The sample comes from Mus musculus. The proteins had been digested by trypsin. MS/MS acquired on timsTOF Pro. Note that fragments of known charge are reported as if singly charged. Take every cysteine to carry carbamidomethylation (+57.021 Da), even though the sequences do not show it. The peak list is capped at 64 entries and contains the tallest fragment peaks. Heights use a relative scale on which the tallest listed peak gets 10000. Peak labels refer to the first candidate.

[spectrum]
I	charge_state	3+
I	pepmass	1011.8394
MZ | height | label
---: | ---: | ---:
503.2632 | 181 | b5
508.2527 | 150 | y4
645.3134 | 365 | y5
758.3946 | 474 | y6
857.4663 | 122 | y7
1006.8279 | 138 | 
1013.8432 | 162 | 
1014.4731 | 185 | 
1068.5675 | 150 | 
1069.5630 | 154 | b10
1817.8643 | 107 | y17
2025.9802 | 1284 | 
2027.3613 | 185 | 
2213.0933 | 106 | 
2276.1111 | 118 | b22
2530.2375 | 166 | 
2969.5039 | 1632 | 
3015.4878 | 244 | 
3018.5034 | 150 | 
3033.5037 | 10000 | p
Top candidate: M(+15.99)IGGKPQDIIFTSGGTESNNLVIHSM(+15.99)VR, 90%
Elemental formula: C129H213N37O43S2
Calculated mass: 3032.5059 Da
Precursor mass error: -3.2 ppm
Bonds covered: 7 of 27
Protein: Selenocysteine lyase (Scly, Q9JLI6)
Stretches of unproven order: M1-K5, P6-I10, T12-L21, S25-R28